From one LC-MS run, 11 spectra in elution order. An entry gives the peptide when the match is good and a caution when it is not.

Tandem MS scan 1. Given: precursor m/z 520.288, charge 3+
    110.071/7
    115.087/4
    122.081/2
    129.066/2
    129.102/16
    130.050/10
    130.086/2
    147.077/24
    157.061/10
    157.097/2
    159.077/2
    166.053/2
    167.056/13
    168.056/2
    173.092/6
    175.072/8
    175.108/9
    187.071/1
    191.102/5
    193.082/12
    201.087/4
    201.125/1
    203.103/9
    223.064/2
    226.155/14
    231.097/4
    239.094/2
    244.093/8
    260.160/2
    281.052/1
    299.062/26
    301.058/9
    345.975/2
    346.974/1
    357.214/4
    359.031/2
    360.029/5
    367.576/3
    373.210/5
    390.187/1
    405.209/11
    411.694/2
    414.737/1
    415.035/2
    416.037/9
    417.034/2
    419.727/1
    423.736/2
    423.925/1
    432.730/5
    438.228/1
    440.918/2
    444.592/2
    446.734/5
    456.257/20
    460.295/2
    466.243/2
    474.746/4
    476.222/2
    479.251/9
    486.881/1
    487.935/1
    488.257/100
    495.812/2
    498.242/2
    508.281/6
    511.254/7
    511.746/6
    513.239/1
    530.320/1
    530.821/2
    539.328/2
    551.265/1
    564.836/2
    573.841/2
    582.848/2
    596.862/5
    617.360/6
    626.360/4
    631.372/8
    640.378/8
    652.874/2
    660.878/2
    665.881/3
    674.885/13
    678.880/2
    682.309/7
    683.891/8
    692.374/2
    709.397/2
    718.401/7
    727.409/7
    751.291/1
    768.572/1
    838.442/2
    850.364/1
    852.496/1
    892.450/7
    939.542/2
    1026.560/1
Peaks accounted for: none
Candidate: no reliable match

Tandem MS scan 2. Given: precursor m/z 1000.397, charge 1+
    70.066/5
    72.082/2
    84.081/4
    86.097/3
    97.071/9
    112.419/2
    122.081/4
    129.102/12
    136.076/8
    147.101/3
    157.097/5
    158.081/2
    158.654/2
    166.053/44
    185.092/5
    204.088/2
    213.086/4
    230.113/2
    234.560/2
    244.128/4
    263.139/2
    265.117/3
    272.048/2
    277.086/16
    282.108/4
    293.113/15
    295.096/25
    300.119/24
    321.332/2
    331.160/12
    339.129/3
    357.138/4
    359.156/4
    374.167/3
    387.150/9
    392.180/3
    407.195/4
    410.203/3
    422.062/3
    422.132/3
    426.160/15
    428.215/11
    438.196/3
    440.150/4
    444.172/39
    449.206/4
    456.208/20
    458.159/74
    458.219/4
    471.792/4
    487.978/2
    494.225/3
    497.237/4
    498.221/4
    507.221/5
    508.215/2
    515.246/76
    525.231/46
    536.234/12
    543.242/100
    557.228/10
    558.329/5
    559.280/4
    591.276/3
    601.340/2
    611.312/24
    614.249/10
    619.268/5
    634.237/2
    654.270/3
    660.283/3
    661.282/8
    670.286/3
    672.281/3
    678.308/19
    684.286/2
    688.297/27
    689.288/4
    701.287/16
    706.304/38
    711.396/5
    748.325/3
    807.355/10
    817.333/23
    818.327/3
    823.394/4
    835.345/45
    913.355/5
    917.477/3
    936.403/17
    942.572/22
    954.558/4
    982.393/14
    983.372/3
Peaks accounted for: 70.066 immonium P; 72.082 immonium V; 136.076 immonium Y; 157.097 a2+; 166.053 y1+; 185.092 b2+; 213.086 int(PD); 244.128 int(SGV); 263.139 int(VY); 265.117 int(YE-CO); 277.086 y2-H2O+; 293.113 int(YE); 295.096 y2+; 300.119 b3+; 357.138 int(PDSG); 359.156 a4+; 387.150 b4+; 392.180 int(VYE); 407.195 int(SGVY); 426.160 b5-H2O+; 440.150 y3-H2O+; 444.172 b5+; 449.206 int(GVYE); 456.208 int(PDSGV); 458.159 y3+; 515.246 a6+; 525.231 b6-H2O+; 543.242 b6+; 557.228 y4+; 614.249 y5+; 619.268 int(PDSGVY); 678.308 a7+; 688.297 b7-H2O+; 701.287 y6+; 706.304 b7+; 807.355 a8+; 817.333 b8-H2O+; 835.345 b8+; 913.355 y8+; 983.372 parent-NH3+
Candidate: SPDSGVYEM[Oxidation]
Conf.: 99%
Alternatives: none close
Modified residues: oxidation on M9
Protein match: Protein mono-ADP-ribosyltransferase PARP14 (PARP14, Q460N5)

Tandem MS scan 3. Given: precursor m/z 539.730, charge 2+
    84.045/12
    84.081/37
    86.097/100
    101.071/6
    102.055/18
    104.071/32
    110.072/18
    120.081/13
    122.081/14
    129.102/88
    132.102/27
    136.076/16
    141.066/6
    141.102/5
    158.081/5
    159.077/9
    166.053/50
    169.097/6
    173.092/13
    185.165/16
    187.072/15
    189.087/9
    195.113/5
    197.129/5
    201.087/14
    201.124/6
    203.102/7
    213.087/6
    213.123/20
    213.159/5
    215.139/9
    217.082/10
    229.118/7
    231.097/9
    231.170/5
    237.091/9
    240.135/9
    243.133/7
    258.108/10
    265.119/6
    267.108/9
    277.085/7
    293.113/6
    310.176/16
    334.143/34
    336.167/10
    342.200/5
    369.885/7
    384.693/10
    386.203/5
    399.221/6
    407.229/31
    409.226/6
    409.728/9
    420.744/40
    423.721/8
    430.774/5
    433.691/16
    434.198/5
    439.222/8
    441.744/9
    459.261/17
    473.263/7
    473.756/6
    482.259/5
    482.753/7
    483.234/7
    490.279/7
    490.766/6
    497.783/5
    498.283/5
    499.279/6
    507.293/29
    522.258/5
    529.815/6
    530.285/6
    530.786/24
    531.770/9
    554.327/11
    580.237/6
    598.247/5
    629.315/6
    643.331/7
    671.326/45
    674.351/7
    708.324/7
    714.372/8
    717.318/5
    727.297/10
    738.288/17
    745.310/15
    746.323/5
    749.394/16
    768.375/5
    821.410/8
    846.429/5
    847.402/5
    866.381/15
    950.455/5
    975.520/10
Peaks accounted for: 84.045 immonium E-H2O; 102.055 immonium E; 110.072 immonium H; 120.081 immonium F; 166.053 y1+; 173.092 y2-CH4SO+; 237.091 y2+; 267.108 b2+; 334.143 y3+; 580.237 b5-H2O+; 598.247 b5+; 717.318 a6+; 745.310 b6+
Candidate: HETETFPAM[Oxidation]
Conf.: 85%
Alternatives: anything else (confidence 15%)
Modified residues: oxidation on M9
Protein match: Sperm-associated antigen 1 (SPAG1, Q07617)

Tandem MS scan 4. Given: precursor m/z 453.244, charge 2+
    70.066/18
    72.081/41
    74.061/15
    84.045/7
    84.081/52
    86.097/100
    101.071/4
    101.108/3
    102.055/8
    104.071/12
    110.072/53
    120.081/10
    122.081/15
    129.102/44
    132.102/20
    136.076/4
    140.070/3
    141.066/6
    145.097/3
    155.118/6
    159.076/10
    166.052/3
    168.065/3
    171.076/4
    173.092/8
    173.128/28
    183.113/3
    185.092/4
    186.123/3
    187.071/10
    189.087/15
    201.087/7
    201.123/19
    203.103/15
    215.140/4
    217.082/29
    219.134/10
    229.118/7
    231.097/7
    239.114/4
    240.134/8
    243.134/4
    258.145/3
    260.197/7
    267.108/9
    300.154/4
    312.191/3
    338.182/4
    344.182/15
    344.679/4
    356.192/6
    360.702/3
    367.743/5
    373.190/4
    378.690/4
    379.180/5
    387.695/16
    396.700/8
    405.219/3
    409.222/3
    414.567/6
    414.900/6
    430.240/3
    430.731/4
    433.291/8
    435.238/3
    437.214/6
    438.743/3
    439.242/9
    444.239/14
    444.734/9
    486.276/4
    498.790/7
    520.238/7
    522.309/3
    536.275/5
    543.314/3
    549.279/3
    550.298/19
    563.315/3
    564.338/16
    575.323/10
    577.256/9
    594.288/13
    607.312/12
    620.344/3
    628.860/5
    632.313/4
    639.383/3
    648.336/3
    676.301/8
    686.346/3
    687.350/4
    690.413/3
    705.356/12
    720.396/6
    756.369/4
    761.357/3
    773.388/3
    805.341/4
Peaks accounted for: 70.066 immonium P; 74.061 a1+; 86.097 immonium L/I; 110.072 immonium H; 132.102 y1+; 185.092 b2-H2O+; 201.123 y2-H2O+; 203.103 b2+; 219.134 y2+; 300.154 b3+; 338.182 y3-H2O+; 344.182 b6++; 356.192 y3+; 378.690 b7-H2O++; 387.695 b7++; 409.222 a4+; 437.214 b4+; 444.239 parent-H2O++; 444.734 parent-NH3++; 550.298 b5+; 687.350 b6+
Candidate: TTPHLHSI
Conf.: 55%
Alternatives: HEGIIHSL (confidence 30%); anything else (confidence 15%)

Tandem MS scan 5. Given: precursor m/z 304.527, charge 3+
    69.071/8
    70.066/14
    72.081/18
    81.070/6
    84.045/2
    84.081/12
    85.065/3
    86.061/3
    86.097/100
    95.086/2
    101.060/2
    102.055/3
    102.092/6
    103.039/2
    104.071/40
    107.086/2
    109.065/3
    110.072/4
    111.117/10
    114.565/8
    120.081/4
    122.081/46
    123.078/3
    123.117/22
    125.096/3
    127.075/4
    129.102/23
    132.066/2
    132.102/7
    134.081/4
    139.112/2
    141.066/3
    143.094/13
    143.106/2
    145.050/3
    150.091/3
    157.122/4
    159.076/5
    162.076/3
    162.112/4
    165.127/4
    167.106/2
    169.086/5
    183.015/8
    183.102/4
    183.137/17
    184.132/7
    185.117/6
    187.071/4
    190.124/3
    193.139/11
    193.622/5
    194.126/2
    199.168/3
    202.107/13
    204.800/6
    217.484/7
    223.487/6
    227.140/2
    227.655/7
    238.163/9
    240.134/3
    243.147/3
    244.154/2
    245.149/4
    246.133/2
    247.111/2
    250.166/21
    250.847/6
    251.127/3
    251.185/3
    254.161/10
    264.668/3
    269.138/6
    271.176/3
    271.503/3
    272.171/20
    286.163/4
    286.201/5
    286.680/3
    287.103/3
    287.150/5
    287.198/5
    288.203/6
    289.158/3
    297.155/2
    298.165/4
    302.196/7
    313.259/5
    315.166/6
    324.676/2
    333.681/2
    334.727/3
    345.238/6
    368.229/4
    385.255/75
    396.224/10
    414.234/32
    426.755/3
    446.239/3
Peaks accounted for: none
Candidate: no confident match

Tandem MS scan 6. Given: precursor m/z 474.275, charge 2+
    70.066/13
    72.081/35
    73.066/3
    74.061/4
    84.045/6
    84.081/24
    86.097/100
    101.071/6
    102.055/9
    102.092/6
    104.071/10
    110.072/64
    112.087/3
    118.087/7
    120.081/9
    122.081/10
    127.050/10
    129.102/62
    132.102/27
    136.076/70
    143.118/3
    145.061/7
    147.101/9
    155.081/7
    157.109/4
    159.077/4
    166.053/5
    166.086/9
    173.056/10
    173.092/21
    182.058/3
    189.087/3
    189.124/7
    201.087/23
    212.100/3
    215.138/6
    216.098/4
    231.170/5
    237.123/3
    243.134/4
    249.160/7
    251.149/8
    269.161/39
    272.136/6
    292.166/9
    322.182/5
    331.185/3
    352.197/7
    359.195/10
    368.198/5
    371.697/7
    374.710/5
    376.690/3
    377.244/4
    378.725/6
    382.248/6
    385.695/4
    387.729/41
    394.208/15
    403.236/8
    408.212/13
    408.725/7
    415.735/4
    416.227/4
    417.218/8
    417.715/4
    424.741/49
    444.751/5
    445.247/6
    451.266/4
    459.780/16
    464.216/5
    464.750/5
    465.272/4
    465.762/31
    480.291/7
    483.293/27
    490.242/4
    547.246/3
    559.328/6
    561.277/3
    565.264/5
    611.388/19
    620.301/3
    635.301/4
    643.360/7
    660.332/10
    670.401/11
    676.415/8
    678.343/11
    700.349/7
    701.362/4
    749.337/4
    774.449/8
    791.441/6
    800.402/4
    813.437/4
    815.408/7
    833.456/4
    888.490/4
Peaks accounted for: 72.081 immonium V; 86.097 immonium L/I; 112.087 immonium R-NH3; 118.087 y1+; 120.081 immonium F; 231.170 y2+; 272.136 b2+; 359.195 b6++; 415.735 b7++; 465.272 parent-H2O++; 465.762 parent-NH3++; 490.242 b4+; 561.277 b5+; 676.415 y6+; 700.349 b6-NH3+; 791.441 y7+; 813.437 b7-NH3+
Candidate: RDFAARLV
Conf.: 90%
Alternatives: none close
Modified residues: none
Protein match: Transcription initiation factor TFIID subunit 6 (TAF6, P49848)
Looks chimeric with: GDYKTIHL (2+, m/z 473.75): 132.102 y1+; 173.056 b2+; 269.161 y2+; 382.248 y3+; 464.216 b4+; 483.293 y4+; 565.264 b5+; 611.388 y5+; 678.343 b6+; 774.449 y6+; 815.408 b7+

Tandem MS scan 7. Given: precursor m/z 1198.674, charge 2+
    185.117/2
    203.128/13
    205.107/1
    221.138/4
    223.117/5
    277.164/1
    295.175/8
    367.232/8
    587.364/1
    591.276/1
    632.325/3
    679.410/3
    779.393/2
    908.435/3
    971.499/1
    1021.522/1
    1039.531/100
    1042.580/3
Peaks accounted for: none
Candidate: unassigned

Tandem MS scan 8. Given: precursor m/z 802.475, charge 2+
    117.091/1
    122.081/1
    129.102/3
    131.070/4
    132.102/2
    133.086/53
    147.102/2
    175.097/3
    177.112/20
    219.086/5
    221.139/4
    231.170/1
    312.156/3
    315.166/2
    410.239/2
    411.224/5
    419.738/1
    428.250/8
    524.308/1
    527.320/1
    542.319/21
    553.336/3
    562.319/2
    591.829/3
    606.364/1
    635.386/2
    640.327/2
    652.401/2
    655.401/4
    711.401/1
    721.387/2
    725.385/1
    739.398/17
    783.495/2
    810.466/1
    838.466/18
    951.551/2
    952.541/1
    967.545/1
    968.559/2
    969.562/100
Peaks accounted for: none
Candidate: no peptide assigned

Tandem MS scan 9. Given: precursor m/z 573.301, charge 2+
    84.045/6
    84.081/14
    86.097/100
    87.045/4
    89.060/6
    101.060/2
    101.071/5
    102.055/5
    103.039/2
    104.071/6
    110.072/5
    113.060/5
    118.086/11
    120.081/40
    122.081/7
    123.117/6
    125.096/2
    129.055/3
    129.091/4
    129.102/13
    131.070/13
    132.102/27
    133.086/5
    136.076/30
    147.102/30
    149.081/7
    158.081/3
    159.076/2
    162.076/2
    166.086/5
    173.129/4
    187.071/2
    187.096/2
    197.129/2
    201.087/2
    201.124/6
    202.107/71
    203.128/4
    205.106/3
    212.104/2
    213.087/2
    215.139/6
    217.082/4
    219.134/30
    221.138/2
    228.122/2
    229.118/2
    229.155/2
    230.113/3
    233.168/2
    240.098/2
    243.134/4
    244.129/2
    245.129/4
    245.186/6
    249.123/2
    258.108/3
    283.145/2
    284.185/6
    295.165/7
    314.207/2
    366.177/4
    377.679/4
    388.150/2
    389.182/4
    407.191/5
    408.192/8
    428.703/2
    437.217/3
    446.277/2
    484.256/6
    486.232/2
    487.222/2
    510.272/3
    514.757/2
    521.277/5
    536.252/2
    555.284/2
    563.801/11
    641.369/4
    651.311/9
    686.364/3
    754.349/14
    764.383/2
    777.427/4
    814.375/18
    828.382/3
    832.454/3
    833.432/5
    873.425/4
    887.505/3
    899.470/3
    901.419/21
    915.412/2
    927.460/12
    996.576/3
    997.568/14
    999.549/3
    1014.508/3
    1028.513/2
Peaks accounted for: 84.081 immonium K-NH3; 86.097 immonium L/I; 118.086 y1+; 120.081 immonium F; 136.076 immonium Y; 201.124 y2-H2O+; 219.134 y2+; 244.129 b2+; 314.207 y3-H2O+; 389.182 b3-H2O+; 407.191 b3+; 408.192 int(YPF); 486.232 b4-H2O+; 487.222 b4-NH3+; 514.757 b8++; 521.277 int(PFYL); 651.311 b5+; 814.375 b6+; 899.470 a7+; 927.460 b7+; 1028.513 b8+
Candidate: KDYPFYLTV
Conf.: 90%
Alternatives: none close
Modified residues: none
Protein match: Rho guanine nucleotide exchange factor 3 (ARHGEF3, Q9NR81)

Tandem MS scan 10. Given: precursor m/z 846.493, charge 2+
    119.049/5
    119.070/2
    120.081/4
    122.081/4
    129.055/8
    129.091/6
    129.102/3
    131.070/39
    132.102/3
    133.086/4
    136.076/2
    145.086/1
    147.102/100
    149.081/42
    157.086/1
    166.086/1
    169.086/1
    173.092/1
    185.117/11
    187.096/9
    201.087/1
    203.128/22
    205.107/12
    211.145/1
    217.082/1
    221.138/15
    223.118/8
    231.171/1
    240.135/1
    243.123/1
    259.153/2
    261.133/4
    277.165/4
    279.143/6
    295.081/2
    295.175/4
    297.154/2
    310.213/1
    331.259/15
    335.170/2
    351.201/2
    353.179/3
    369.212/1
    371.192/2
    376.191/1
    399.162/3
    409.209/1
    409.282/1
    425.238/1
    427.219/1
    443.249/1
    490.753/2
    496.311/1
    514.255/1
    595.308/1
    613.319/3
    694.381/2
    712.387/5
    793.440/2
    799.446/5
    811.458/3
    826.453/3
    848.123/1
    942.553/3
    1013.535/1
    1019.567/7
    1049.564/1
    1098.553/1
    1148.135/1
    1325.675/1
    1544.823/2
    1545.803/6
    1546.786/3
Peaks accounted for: none
Candidate: unidentified

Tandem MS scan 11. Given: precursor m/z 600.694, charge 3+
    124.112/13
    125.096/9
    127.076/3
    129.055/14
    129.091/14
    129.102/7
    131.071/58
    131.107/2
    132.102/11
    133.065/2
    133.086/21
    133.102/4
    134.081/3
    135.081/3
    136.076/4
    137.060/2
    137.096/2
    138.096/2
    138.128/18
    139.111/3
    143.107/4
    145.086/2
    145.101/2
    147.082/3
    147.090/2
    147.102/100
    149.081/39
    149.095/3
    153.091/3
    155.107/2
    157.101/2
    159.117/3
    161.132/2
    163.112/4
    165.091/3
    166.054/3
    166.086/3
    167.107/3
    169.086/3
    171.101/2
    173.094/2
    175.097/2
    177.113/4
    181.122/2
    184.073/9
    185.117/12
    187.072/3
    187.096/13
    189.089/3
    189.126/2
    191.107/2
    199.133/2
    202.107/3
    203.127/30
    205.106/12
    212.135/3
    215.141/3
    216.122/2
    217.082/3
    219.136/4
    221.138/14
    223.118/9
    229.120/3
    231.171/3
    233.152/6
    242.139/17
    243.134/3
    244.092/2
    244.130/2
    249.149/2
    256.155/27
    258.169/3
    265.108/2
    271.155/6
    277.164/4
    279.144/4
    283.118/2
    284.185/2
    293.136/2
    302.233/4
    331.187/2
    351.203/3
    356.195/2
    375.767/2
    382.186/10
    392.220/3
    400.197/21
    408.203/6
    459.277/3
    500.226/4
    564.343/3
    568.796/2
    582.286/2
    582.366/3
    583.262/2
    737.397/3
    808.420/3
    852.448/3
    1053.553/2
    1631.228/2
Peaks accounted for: none
Candidate: no reliable match

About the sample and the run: The material is from Homo sapiens. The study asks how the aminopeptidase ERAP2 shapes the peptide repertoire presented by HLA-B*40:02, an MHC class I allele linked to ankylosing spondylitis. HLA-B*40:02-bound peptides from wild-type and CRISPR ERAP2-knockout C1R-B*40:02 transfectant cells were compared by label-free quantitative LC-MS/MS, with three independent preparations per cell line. The sample: strain: HMy2.C1R transfected with HLA-B*40:02; material: B lymphoblastoid cells; extract: HLA class I-bound peptides (W6/32 immunoaffinity, acid elution). These peptides were analyzed without prior protease digestion. These are HCD spectra acquired on Q Exactive.